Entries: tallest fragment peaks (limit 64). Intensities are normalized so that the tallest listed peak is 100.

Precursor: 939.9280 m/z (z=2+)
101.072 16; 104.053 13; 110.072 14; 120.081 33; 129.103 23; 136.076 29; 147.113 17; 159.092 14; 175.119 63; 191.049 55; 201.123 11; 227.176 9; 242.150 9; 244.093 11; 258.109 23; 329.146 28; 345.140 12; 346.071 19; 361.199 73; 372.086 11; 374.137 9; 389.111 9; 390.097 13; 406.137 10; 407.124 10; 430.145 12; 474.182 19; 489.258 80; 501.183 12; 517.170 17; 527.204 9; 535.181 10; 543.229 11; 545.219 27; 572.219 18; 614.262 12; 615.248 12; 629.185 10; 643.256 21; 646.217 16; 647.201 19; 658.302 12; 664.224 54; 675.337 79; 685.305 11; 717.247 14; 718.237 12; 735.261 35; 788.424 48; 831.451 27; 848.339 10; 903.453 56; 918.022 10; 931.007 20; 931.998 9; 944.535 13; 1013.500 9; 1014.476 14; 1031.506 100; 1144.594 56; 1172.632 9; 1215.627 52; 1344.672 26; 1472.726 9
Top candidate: (+43.01)-M(+15.99)TDQEAIQDLWQWR
How sure: 0.99
Also possible: none close
Modified residues: carbamylation on the N-terminus and oxidation on M1
Theoretical neutral mass: 1877.8366 Da
Error: +2.6 ppm
Protein's organism: Homo sapiens
Peak identities: y7 = 1031.506, y3 = 489.258, y4 = 675.337, y2 = 361.199, y1 = 175.119, y8 = 1144.594, y6 = 903.453, b1 = 191.049, b5 = 664.224, y9 = 1215.627, y5 = 788.424, b6 = 735.261, int QEA = 329.146, y10 = 1344.672, int QE = 258.109, b5-17 = 647.201, int TDQE = 474.182, b4-18 = 517.170, immonium Q = 101.072, b5-18 = 646.217, immonium W = 159.092, b6-18 = 717.247, y7-17 = 1014.476, immonium M = 104.053, int TDQ = 345.140, b6-17 = 718.237, int DQ = 244.093, b7 = 848.339, b3 = 407.124, b4 = 535.181, b3-18 = 389.111, y11 = 1472.726, int IQ = 242.150, y7-18 = 1013.500

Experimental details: The origin of the sample is Homo sapiens. The sample was digested using trypsin. Fragmentation mode: HCD.